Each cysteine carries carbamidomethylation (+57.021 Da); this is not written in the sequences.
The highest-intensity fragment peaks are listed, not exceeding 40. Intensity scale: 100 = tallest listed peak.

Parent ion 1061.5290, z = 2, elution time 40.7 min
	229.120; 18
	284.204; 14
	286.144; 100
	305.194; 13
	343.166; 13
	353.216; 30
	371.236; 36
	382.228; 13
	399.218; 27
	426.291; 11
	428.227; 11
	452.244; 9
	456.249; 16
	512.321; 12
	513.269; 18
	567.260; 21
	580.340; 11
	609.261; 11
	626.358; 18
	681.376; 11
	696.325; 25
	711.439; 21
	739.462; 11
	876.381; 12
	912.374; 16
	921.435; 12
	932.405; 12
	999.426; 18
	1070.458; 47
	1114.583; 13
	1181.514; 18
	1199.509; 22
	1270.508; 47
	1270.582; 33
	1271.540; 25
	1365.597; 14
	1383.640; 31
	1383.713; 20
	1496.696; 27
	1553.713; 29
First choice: IDGLLGGLLAEASSEEDFTGK
Confidence: 99%
Formula: C92H148N22O35
Monoisotopic mass: 2121.0477 Da
Mass error: -2.0 ppm
Matched intensity: 61%
Backbone bonds with an ion: 15 of 20
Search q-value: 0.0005
Protein: Cytosol aminopeptidase domain-containing protein (COLO4_18809, A0A1R3J7R5)
Location: 119-139
Species: Corchorus olitorius
Residues whose order the peaks leave open: I1-D2, S14-E15, F18-K21
Fragment annotation:
	229.120; 18 "b2"
	284.204; 14 "n/a"
	286.144; 100 "b3"
	305.194; 13 "n/a"
	343.166; 13 "n/a"
	353.216; 30 "n/a"
	371.236; 36 "n/a"
	382.228; 13 "n/a"
	399.218; 27 "b4"
	426.291; 11 "n/a"
	428.227; 11 "n/a"
	452.244; 9 "y4"
	456.249; 16 "n/a"
	512.321; 12 "b5"
	513.269; 18 "n/a"
	567.260; 21 "y5"
	580.340; 11 "n/a"
	609.261; 11 "n/a"
	626.358; 18 "b7"
	681.376; 11 "n/a"
	696.325; 25 "y6"
	711.439; 21 "a8"
	739.462; 11 "b8"
	876.381; 12 "n/a"
	912.374; 16 "y8"
	921.435; 12 "n/a"
	932.405; 12 "n/a"
	999.426; 18 "y9"
	1070.458; 47 "y10"
	1114.583; 13 "n/a"
	1181.514; 18 "y11-H2O"
	1199.509; 22 "y11"
	1270.508; 47 "y12"
	1270.582; 33 "n/a"
	1271.540; 25 "n/a"
	1365.597; 14 "y13-H2O"
	1383.640; 31 "y13"
	1383.713; 20 "n/a"
	1496.696; 27 "y14"
	1553.713; 29 "y15"

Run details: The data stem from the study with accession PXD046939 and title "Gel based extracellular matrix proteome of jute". Sample from Corchorus olitorius. Seedling ECM isolated by grinding, washing, CaCl2 extraction, filtration, concentration and dialysis; 1-D SDS-PAGE, Coomassie staining, in-gel trypsin digestion of bands; Eksigent nanoLC C18 on TripleTOF 6600, positive IDA mode. Sample details: strain: O-4; material: seedling. Peptides were generated by digestion with trypsin. The instrument was TripleTOF 6600.